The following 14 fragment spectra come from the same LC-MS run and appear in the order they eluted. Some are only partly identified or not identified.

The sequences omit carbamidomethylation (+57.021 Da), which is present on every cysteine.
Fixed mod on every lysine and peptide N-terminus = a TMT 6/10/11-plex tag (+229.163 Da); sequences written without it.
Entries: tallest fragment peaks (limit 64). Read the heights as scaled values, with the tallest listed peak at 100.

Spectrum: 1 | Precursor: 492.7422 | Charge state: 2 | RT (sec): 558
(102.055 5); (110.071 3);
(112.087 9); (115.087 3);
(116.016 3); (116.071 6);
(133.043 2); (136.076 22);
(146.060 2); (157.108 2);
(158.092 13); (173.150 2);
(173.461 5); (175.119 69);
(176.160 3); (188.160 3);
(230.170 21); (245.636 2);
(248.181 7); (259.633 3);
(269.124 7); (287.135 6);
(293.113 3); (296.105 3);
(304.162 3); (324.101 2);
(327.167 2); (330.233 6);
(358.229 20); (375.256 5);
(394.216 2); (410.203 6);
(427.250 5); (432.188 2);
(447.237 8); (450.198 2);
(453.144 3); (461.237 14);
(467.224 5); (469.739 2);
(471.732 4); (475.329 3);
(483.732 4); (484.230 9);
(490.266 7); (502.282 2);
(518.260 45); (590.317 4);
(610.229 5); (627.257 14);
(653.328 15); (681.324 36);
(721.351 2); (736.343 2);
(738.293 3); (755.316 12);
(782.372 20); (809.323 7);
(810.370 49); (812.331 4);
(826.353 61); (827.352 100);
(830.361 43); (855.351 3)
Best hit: none found

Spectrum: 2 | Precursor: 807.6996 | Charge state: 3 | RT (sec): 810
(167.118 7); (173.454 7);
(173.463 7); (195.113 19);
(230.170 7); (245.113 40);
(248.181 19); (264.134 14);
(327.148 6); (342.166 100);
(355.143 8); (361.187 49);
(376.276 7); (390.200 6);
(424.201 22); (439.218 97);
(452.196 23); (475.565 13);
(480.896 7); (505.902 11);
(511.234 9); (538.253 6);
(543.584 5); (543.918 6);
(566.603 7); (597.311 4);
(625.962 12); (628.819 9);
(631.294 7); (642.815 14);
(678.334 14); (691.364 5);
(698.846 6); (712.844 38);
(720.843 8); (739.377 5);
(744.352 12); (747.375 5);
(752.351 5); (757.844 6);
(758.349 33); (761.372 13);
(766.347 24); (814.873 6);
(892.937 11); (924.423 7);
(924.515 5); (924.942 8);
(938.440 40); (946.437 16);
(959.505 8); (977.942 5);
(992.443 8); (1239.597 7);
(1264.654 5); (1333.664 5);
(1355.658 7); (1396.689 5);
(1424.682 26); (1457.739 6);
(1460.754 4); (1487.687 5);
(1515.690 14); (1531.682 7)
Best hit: no confident match

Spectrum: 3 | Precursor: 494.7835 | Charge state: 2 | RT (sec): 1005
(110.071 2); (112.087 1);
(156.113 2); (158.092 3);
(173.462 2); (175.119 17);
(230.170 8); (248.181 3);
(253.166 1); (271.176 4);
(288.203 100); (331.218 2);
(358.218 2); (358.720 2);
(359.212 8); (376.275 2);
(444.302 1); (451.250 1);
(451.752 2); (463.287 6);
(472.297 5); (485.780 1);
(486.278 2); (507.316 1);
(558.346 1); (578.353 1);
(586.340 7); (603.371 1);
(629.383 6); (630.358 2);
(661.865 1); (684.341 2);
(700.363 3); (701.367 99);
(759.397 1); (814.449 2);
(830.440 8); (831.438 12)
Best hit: none found

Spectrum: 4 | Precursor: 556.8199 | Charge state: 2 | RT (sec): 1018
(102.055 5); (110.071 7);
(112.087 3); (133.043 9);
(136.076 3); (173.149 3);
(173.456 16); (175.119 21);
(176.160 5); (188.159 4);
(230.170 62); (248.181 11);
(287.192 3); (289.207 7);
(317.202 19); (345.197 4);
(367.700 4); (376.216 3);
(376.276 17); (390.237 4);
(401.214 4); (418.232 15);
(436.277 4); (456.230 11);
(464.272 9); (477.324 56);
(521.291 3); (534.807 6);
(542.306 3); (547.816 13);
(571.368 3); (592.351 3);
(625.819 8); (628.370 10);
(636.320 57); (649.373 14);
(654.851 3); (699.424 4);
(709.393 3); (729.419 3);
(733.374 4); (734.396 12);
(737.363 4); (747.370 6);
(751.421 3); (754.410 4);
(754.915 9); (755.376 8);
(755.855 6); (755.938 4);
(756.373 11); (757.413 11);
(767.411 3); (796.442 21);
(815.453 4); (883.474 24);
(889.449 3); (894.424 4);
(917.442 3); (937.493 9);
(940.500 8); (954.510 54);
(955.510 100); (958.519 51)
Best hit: no reliable match
Several fragments fit a peptide of similar m/z: GMPLECPPRPER, 3+, precursor 556.62. Ions: 175.119 = y1; 401.214 = y3; 418.232 = b2; 628.370 = b4; 751.421 = y6; 757.413 = b5; 917.442 = b6

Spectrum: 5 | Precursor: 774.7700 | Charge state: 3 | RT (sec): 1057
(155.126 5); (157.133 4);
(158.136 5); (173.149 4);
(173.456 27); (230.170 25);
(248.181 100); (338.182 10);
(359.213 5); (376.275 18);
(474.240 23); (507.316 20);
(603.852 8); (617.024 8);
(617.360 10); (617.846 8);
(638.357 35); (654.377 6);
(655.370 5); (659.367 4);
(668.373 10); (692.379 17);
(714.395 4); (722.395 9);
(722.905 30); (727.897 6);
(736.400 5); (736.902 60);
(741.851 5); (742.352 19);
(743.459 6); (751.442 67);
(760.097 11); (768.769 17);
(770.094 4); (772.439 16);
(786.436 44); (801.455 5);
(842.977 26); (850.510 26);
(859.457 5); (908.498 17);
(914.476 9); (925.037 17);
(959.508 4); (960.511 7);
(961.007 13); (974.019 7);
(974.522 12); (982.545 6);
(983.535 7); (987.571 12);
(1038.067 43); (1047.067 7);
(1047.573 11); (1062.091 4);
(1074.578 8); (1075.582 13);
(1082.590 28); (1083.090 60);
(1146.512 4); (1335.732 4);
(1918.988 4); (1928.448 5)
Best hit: no confident match

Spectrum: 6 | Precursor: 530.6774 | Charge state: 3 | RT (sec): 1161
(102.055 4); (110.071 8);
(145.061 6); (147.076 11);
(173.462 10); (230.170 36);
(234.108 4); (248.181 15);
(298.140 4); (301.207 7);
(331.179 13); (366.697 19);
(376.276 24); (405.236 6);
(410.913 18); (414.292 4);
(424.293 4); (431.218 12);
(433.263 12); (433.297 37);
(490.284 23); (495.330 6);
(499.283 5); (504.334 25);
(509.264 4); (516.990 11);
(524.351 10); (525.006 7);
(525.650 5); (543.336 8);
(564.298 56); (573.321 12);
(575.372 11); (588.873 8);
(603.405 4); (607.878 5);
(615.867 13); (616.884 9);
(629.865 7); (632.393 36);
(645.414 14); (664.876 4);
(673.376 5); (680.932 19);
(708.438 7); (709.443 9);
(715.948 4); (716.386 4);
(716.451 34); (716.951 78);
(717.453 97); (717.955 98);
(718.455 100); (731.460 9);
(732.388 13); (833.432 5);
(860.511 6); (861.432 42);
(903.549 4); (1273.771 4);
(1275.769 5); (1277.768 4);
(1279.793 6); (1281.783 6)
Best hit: ALESLNKK
Confidence: 65%
Alternatives: none in contention
Assigned peaks: 102.055 = immonium E; 230.170 = intact tag; 301.207 = b1; 376.276 = y1; 414.292 = b2; 424.293 = y3(2+); 524.351 = y5(2+); 525.006 = prec-NH3(3+); 543.336 = b3; 588.873 = y6(2+); 607.878 = b7(2+); 645.414 = y7(2+)
Probably co-isolated: GYNPAEVGAAGK, 3+, precursor 531.30. Ions: 433.297 = y2; 504.334 = y3; 564.298 = b3; 575.372 = y4; 632.393 = y5; 731.460 = y6; 732.388 = b5; 860.511 = y7; 861.432 = b6

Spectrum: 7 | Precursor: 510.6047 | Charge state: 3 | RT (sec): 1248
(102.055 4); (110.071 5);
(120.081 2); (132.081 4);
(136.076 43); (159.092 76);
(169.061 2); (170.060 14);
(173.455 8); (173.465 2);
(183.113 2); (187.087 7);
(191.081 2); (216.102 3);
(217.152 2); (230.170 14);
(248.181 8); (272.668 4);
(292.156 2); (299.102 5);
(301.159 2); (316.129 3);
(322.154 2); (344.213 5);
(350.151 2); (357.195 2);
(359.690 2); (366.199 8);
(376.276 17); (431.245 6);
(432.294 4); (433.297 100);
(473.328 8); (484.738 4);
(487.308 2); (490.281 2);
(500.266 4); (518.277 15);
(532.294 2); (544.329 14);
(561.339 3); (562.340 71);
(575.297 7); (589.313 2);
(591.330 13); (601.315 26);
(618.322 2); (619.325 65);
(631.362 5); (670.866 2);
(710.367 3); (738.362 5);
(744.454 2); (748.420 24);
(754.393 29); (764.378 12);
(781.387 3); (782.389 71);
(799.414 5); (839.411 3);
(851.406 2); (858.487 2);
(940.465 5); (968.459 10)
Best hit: NSSTYWEGK
Confidence: 99%
Alternatives: none in contention
Formula: C63[13C]8H106N14[15N]2O21
Monoisotopic mass: 1528.7928 Da
Matched intensity: 83%
Bonds covered: 8 of 8
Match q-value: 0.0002
Taxon: Homo sapiens
Assigned peaks: 102.055 = immonium E; 136.076 = immonium Y; 159.092 = immonium W; 217.152 = y2(2+); 230.170 = intact tag; 272.668 = y3-H2O(2+); 316.129 = WE internal; 322.154 = YW-CO internal; 344.213 = b1; 350.151 = YW internal; 366.199 = y4-NH3(2+); 376.276 = y1; 431.245 = b2; 433.297 = y2; 490.281 = a3; 500.266 = b3-H2O; 518.277 = b3; 544.329 = y3-H2O; 562.340 = y3; 591.330 = a4; 601.315 = b4-H2O; 619.325 = b4; 748.420 = y4; 754.393 = a5; 764.378 = b5-H2O; 782.389 = b5; 940.465 = a6; 968.459 = b6

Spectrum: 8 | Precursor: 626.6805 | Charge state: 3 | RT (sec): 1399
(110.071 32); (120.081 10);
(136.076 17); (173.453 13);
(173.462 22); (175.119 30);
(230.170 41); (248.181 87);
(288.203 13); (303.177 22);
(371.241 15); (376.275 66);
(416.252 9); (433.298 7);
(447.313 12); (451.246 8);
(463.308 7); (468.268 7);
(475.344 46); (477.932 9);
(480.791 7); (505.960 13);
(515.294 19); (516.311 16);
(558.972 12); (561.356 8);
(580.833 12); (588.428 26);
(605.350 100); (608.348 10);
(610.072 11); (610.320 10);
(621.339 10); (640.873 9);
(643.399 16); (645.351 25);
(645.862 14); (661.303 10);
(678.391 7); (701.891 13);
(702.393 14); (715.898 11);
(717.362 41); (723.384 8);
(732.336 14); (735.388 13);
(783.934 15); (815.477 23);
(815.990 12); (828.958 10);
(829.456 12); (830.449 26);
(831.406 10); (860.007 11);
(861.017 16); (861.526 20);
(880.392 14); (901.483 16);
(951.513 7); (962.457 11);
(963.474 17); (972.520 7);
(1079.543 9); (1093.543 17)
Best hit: ESGVDIAAGNM[Oxidation]LVK
Confidence: 75%
Alternatives: none in contention
Assigned peaks: 230.170 = intact tag; 376.275 = y1; 475.344 = y2; 588.428 = y3; 605.350 = prec-CH4SO(3+); 717.362 = b5; 830.449 = b6; 901.483 = b7; 972.520 = b8

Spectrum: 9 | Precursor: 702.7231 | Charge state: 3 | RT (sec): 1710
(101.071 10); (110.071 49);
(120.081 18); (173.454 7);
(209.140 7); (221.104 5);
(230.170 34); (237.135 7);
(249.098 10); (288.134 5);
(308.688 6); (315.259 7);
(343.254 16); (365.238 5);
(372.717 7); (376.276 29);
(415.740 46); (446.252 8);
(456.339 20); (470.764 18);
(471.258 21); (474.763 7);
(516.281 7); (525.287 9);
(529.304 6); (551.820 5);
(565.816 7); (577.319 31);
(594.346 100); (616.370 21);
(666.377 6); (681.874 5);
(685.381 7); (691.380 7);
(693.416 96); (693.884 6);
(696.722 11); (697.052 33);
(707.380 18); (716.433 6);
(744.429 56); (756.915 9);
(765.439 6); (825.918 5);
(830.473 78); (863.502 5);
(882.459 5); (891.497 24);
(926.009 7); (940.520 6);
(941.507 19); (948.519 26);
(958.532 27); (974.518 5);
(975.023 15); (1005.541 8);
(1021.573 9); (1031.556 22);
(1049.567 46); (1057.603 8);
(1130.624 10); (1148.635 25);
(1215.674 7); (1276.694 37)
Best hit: unidentified

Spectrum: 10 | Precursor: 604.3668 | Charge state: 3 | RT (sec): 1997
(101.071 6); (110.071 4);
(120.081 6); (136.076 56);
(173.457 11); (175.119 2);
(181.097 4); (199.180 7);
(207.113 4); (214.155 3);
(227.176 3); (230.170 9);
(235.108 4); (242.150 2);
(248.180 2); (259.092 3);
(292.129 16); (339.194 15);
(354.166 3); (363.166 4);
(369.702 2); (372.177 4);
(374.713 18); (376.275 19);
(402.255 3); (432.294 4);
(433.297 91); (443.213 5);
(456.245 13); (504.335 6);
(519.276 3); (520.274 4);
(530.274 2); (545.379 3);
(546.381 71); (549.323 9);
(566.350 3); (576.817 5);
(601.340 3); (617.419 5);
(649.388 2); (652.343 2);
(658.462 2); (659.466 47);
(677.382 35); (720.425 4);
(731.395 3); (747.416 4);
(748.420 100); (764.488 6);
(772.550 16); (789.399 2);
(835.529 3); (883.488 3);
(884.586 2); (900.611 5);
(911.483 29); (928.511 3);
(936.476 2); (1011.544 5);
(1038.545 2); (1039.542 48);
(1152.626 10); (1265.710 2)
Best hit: ATFQAYQILIGK
Confidence: 99%
Alternatives: none in contention
Formula: C80[13C]8H141N17[15N]2O21
Monoisotopic mass: 1810.0759 Da
Matched intensity: 80%
Bonds covered: 10 of 11
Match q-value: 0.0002
Taxon: Homo sapiens
Assigned peaks: 101.071 = immonium Q; 120.081 = immonium F; 136.076 = immonium Y; 199.180 = IL-CO internal; 207.113 = AY-CO internal; 214.155 = QI-CO internal; 227.176 = IL internal; 230.170 = intact tag; 235.108 = AY internal; 242.150 = QI internal; 292.129 = YQ internal; 363.166 = QAY internal; 376.275 = y1; 402.255 = b2; 433.297 = y2; 546.381 = y3; 549.323 = b3; 649.388 = a4; 659.466 = y4; 677.382 = b4; 720.425 = a5; 731.395 = b5-NH3; 748.420 = b5; 772.550 = y5; 883.488 = a6; 900.611 = y6; 911.483 = b6; 1011.544 = a7; 1039.542 = b7; 1152.626 = b8; 1265.710 = b9

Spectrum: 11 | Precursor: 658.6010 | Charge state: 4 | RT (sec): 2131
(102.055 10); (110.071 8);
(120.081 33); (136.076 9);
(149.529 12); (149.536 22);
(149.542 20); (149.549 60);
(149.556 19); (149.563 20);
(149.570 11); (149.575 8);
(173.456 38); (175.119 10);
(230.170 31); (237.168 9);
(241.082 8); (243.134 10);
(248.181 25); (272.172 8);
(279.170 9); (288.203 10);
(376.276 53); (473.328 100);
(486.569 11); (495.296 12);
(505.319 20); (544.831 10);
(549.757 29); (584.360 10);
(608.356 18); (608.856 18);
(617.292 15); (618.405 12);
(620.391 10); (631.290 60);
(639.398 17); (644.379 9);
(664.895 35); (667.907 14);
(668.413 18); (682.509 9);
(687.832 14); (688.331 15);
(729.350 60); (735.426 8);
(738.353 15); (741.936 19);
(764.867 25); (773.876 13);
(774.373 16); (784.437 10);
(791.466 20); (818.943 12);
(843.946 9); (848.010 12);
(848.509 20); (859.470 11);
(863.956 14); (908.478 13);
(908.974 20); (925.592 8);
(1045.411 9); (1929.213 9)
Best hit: DLHEEMNYITAIIEEQPK
Confidence: 90%
Alternatives: none in contention
Formula: C111[13C]8H189N25[15N]2O37S
Monoisotopic mass: 2630.3667 Da
Matched intensity: 40%
Bonds covered: 8 of 17
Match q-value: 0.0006
Taxon: Homo sapiens
Assigned peaks: 102.055 = immonium E; 110.071 = immonium H; 136.076 = immonium Y; 230.170 = intact tag; 237.168 = y2(2+); 376.276 = y1; 473.328 = y2; 549.757 = b7(2+); 584.360 = y3-NH3; 631.290 = b8(2+); 687.832 = b9(2+); 688.331 = b9(2+)+i; 729.350 = b10-H2O(2+); 738.353 = b10(2+); 764.867 = b11-H2O(2+); 773.876 = b11(2+); 774.373 = b11(2+)+i; 859.470 = y5

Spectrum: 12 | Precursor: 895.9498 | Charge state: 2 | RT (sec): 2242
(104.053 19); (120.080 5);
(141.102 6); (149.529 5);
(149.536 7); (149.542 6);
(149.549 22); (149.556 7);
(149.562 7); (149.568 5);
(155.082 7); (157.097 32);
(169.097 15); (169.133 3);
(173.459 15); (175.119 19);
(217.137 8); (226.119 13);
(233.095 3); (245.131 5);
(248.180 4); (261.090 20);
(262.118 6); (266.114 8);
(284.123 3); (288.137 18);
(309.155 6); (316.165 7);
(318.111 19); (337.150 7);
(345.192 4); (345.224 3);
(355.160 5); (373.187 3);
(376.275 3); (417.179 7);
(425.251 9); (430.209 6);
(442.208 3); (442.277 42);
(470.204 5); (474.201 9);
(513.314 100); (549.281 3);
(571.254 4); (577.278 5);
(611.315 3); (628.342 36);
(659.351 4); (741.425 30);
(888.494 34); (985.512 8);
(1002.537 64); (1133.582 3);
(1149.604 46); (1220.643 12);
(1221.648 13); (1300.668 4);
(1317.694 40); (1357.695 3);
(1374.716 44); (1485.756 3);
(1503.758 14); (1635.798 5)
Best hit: no reliable match

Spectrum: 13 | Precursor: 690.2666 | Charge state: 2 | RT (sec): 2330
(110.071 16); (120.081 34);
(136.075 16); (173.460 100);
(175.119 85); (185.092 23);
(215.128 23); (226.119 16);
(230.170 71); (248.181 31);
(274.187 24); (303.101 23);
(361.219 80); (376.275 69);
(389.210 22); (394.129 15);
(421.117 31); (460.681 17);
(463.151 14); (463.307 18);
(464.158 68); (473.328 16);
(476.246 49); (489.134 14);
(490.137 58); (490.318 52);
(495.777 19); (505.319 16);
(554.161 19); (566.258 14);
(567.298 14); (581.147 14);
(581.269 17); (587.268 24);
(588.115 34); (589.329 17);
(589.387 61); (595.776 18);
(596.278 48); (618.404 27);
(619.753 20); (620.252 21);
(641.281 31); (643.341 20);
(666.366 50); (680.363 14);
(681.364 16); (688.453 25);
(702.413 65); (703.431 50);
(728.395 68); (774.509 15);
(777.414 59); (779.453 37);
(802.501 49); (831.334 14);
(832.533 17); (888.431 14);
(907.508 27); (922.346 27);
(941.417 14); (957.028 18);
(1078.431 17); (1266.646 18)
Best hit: no confident match

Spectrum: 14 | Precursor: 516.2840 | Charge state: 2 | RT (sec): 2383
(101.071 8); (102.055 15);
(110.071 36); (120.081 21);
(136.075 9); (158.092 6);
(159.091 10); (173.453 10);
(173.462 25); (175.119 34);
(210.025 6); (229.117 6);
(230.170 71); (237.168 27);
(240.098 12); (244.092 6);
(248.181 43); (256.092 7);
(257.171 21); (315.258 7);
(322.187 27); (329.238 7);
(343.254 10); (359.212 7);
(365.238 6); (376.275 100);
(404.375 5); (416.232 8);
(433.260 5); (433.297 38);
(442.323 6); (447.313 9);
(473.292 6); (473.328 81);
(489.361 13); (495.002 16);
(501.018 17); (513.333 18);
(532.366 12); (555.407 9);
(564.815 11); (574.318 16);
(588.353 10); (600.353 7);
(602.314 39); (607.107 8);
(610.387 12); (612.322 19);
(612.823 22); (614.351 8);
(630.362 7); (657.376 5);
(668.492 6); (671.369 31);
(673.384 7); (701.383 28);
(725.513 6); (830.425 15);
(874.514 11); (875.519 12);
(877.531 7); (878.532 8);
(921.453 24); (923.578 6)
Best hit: unidentified

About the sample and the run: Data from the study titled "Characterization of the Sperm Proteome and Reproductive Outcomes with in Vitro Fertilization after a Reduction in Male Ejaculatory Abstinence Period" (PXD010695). Sample source (organism): Homo sapiens. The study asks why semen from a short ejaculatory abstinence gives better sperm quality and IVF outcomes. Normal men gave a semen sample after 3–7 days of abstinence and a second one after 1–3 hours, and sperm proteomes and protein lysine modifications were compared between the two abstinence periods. Experimental condition: material: sperm from semen; clinical group: normal. Peptides were produced with trypsin as the protease. Peptides were fragmented with HCD and the spectra were recorded on Orbitrap Fusion.